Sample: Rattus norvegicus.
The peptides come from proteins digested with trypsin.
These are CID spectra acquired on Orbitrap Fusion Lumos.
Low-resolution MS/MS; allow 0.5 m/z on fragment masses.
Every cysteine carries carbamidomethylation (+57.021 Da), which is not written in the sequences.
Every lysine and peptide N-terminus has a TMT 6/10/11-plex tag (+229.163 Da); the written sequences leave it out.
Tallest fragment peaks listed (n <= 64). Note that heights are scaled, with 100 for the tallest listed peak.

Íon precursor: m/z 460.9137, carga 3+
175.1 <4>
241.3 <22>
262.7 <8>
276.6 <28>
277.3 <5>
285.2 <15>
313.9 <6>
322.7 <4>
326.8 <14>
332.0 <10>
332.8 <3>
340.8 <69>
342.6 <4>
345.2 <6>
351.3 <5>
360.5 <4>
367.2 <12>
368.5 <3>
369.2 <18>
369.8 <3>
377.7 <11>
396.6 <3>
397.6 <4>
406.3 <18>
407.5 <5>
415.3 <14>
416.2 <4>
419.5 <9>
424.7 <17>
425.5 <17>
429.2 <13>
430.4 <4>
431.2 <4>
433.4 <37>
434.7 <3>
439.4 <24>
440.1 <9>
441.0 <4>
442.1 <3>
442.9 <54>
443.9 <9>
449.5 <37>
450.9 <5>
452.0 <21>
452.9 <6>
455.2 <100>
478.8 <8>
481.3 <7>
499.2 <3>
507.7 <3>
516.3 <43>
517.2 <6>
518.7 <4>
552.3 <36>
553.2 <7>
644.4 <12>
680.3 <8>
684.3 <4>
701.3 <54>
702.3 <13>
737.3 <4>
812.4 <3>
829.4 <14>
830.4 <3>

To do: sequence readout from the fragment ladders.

Precursor record: m/z 460.9137 | charge 3+ | neutral mass 1379.719 Da.

From a start of water plus a proton (19.018), the y ions read from the C-terminal end:
y1 175.1: +156.1 = R
y3 345.2: +170.1 = perhaps A + V, or G + L/I (order unknown)
y5 516.3: +171.1 = perhaps G + N (order unknown)
y6 644.4: +128.1 = Q
y7 701.3: +56.9 = G
y8 829.4: +128.1 = Q
What is left from the last y ion to MH+: 551.3 = a gap of unknown composition

Stepping through the b ions from the N-terminus, beginning from a proton (1.007):
b1 367.2: +366.2 = H with the terminal +229.16
b2 481.3: +114.1 = N
b3 552.3: +71.0 = A
b4 680.3: +128.0 = Q
b5 737.3: +57.0 = G

From these steps alone: HNAQGQ[171.1][170.1]R.

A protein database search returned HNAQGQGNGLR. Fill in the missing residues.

GN weighs 171.064, for the gap of 171.1.
GL weighs 170.106, for the gap of 170.1.
Total: 1379.722 Da calculated, 1379.719 Da from the precursor.

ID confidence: very strong, 99%
Assignments:
ion	m/z
y1	175.1
b2(2+)	241.3
b3(2+)	276.6
y6(2+)	322.7
b4(2+)	340.8
y3	345.2
y7(2+)	351.3
b1	367.2
b5(2+)	369.2
y8(2+)	415.3
b6-NH3(2+) or b6-H2O(2+)	424.7
b6(2+)	433.4
y9(2+)	450.9
p-H2O(3+)	455.2
b2	481.3
y10(2+)	507.7
y5	516.3
y5+i	517.2
b3	552.3
b3+i	553.2
y6	644.4
b4	680.3
y7-NH3	684.3
y7	701.3
y7+i	702.3
b5	737.3
y8-NH3	812.4
y8	829.4
y8+i	830.4